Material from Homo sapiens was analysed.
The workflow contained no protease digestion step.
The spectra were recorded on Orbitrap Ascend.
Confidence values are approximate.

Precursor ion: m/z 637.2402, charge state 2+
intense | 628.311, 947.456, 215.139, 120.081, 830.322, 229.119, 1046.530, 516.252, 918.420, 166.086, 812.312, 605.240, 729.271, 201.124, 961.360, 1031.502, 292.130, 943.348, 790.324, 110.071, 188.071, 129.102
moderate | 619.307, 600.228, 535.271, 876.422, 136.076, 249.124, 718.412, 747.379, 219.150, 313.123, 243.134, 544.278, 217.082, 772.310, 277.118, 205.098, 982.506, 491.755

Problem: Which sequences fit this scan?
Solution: MEHAMETMM(+15.99)F (confidence 99%)

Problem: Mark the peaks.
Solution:
- immonium H, 110.071
- immonium F, 120.081
- y1, 166.086
- y2-CH4SO, 249.124
- y2, 313.123
- b5, 600.228
- precursor-CH4SO++, 605.240
- b6, 729.271
- b7-H2O, 812.312
- b7, 830.322
- b8-H2O, 943.348
- b8, 961.360
Apparently also in the isolation window: EILKEMTHSW (2+), giving y1 205.098, b2 243.134, y2 292.130, y6 790.324, y7 918.420, b8 982.506, y8 1031.502